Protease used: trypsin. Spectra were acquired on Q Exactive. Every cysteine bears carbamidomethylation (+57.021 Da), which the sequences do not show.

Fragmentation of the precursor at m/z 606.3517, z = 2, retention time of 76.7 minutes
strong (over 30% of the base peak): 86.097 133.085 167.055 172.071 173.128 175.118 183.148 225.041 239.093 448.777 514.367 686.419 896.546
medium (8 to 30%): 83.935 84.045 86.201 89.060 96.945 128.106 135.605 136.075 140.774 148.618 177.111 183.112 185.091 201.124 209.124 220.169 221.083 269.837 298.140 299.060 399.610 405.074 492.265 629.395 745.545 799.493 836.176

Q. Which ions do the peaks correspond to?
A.
86.097	L/I immonium
173.128	a2
175.118	y1
183.112	b2-18
201.124	b2
298.140	b3-18
448.777	y8(2+)
514.367	y4
629.395	y5
686.419	y6
799.493	y7
896.546	y8

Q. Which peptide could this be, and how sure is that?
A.
* VTDPIGDLLIR (almost certain, 99%)

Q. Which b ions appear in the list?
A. b2.